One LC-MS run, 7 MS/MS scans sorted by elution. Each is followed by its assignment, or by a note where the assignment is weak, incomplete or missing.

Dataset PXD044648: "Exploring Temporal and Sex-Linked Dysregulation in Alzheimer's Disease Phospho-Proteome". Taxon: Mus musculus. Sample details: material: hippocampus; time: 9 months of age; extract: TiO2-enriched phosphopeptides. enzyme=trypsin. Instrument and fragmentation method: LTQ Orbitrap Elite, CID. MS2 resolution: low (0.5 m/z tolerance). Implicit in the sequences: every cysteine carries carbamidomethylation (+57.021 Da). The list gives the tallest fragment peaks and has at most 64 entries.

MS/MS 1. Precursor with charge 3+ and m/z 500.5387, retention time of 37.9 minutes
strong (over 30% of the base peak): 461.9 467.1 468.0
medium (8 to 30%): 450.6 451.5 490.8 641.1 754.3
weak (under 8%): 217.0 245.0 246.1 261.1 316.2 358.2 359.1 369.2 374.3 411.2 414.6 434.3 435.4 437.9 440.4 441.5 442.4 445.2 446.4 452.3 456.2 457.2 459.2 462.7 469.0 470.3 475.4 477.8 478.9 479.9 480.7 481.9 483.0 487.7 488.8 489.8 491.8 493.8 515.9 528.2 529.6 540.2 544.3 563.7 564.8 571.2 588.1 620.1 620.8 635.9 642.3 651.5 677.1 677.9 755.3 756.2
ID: HMQM[+15.9949]SS[+79.9663]QEALNK (possible) / HM[+15.9949]QMSS[+79.9663]QEALNK (unlikely) / HMQM[+15.9949]S[+79.9663]SQEALNK (unlikely)
Identified fragments for the leading candidate: 445.2 y4, 478.9 y8^2+, 528.2 b8^2+, 563.7 b9^2+

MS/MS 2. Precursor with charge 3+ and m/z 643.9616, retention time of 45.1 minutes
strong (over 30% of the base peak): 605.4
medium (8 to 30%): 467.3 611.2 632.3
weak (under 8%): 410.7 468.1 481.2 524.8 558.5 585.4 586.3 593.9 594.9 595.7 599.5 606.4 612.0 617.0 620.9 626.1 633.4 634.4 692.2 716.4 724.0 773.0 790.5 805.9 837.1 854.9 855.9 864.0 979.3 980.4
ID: EQKLST[+79.9663]DDLKTEEEGK (possible) / EQKLS[+79.9663]TDDLKTEEEGK (possible)
Identified fragments for the leading candidate: 467.3 y8^2+, 524.8 y9^2+, 716.4 y12^2+, 854.9 b14-H2O^2+, 979.3 b8-H2O, 980.4 b8-H2O isotope

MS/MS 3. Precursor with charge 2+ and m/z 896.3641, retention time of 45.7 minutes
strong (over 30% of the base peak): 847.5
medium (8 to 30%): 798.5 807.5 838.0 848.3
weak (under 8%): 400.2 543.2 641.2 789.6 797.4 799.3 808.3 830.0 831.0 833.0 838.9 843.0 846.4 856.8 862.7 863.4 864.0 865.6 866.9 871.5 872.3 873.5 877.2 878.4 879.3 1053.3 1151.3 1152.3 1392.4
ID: GWRPS[+79.9663]SREDS[+79.9663]VEAR (unlikely) / GWRPSS[+79.9663]REDS[+79.9663]VEAR (unlikely)
Identified fragments for the leading candidate: 543.2 y5-H3PO4, 641.2 y5, 847.5 p-H3PO4^2+, 1053.3 b9-H3PO4, 1151.3 b9, 1152.3 b9 isotope

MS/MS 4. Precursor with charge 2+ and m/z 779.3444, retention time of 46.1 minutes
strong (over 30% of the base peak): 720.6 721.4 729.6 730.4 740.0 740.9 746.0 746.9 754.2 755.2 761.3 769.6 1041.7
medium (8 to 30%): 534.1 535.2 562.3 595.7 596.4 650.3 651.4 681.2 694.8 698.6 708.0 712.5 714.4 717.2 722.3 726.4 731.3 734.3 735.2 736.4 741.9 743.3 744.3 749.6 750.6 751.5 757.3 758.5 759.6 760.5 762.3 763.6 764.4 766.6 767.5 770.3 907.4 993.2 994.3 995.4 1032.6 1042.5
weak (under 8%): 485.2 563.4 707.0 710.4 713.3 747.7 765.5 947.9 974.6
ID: none found

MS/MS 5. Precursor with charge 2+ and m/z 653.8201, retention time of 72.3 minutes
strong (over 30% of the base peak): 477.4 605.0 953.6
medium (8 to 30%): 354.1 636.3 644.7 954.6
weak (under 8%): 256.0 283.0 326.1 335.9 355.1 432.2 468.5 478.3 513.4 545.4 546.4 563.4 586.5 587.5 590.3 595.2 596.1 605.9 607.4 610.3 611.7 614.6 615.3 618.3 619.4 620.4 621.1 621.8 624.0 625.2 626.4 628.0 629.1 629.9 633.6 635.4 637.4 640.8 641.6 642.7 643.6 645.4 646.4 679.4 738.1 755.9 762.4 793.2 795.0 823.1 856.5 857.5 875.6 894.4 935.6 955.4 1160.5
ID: not identified

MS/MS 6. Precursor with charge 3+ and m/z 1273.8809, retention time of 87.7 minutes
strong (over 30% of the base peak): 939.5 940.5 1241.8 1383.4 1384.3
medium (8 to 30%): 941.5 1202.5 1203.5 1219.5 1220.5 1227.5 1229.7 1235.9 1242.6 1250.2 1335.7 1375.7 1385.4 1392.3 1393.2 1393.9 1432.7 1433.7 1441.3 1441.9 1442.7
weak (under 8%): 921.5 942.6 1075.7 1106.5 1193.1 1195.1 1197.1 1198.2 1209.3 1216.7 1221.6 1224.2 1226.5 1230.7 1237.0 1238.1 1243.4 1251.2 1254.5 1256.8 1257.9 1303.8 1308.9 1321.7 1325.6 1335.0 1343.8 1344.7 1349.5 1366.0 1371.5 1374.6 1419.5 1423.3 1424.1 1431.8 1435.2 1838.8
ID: GHDLSPLASDILTNTS[+79.9663]GS[+79.9663]M[+15.9949]DEGDDYLPPTTPAVEK (unlikely) / GHDLSPLASDILTNT[+79.9663]SGS[+79.9663]M[+15.9949]DEGDDYLPPTTPAVEK (unlikely) / GHDLSPLASDILTNT[+79.9663]S[+79.9663]GSM[+15.9949]DEGDDYLPPTTPAVEK (unlikely)
Identified fragments for the leading candidate: 921.5 y9-H2O, 939.5 y9, 940.5 y9 isotope, 1106.5 b11, 1219.5 b12, 1335.7 b25-H3PO4^2+, 1375.7 b25-H2O^2+, 1392.3 b26-H3PO4^2+, 1441.3 b26^2+

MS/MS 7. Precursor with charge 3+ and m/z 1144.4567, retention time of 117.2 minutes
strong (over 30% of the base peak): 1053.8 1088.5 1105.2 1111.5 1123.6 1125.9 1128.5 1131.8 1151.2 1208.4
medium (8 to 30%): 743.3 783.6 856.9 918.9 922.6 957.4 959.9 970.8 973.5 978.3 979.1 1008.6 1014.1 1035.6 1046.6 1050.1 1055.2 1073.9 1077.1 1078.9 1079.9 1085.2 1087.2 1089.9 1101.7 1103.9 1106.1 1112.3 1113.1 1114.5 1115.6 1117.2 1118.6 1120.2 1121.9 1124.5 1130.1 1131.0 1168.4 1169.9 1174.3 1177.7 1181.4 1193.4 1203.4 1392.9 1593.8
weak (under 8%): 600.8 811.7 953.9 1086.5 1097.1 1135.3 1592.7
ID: none found